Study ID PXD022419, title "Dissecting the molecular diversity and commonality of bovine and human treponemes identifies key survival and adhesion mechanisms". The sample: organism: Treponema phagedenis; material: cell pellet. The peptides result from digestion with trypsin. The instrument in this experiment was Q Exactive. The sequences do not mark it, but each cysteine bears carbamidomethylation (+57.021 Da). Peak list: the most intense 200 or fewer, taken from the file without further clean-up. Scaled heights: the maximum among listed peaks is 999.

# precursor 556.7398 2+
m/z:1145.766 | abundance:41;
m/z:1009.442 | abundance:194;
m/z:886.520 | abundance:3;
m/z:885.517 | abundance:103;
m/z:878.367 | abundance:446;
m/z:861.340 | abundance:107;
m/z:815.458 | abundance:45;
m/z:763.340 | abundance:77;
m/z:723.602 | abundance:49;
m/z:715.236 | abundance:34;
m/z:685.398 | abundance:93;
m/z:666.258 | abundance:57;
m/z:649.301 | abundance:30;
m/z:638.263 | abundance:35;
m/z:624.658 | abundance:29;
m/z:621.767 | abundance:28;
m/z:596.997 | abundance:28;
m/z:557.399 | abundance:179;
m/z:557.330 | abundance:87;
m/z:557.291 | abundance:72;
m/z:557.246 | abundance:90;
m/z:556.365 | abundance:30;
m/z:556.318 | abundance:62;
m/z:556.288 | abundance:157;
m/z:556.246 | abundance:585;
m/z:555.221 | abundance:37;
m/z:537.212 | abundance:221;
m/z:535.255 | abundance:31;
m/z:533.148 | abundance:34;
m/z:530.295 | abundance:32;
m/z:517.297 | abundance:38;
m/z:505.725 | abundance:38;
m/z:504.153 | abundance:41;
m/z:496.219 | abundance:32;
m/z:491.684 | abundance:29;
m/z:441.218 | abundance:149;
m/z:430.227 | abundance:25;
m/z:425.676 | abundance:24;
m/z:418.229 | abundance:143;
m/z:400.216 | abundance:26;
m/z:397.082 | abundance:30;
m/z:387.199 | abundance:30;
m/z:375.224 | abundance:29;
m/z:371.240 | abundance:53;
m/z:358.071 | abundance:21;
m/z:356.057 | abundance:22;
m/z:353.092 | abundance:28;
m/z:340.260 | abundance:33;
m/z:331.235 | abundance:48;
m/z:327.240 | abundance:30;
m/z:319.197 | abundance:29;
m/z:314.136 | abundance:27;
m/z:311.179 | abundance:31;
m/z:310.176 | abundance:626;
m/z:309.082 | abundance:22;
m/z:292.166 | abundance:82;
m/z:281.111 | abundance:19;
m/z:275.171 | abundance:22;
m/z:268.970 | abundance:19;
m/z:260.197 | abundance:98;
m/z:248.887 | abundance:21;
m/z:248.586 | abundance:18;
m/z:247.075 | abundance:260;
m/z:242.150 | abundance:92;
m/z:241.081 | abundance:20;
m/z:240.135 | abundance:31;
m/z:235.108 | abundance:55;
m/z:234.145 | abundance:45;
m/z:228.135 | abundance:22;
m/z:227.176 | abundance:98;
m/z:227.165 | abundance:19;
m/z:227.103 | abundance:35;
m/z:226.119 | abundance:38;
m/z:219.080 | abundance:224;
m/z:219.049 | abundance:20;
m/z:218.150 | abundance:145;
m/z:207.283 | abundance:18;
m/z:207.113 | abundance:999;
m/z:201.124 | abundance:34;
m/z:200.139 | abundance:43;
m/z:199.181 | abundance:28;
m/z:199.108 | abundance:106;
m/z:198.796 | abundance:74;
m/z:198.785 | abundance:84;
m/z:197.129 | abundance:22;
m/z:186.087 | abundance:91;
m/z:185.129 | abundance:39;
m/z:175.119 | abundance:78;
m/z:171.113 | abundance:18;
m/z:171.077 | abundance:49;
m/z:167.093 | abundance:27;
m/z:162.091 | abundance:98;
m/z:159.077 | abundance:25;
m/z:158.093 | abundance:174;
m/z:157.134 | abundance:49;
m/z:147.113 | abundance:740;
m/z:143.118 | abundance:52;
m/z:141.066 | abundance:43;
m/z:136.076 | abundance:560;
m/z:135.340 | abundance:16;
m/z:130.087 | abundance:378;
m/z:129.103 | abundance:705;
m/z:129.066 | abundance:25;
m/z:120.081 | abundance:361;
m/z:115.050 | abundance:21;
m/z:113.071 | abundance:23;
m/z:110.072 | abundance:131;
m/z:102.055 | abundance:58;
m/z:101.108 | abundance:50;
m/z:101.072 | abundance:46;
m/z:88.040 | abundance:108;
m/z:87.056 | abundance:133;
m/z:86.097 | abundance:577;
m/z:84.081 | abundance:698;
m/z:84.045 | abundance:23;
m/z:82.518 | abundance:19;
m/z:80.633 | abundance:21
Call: SFDNNCDLK
Estimated probability: 99%
Elemental formula: C45H69N13O18S
Calculated monoisotopic mass: 1111.4604 Da
Share of listed intensity explained: 44%
Bonds covered: 7 of 8
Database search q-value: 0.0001
Stretches of unproven order: S1-F2
Fragment matches: {"84.081": "imm. K-NH3", "86.097": "imm. L/I", "87.056": "imm. N", "88.040": "imm. D", "101.108": "imm. K", "120.081": "imm. F", "129.103": "y1-H2O+", "130.087": "y1-NH3+", "147.113": "y1+", "207.113": "a2+", "235.108": "b2+", "260.197": "y2+", "375.224": "y3+", "504.153": "internal-DNNC", "535.255": "y4+", "649.301": "y5+", "763.340": "y6+", "861.340": "y7-NH3+", "878.367": "y7+"}